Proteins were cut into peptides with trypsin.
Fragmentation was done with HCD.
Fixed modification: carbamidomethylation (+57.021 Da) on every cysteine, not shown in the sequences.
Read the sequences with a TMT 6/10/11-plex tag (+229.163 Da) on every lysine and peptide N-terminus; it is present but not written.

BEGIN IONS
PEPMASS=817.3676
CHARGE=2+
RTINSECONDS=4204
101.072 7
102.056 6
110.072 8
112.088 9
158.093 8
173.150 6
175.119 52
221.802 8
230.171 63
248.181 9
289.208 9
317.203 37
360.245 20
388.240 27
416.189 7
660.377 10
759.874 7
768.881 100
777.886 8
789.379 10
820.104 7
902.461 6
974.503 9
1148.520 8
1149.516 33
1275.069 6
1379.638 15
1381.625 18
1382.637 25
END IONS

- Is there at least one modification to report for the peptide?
  Yes, the peptide bears phosphorylation on S10.

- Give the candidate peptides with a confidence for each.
  1. SAPCGSLAFS[Phospho]GDR	0.99

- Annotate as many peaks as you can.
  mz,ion
175.119,y1
317.203,b1
388.240,b2
789.379,b6
902.461,b7
158.093,y1-NH3
416.189,y4-H3PO4
1148.520,y11-H3PO4
289.208,a1
360.245,a2
112.088,R-NH3 immonium
230.171,intact tag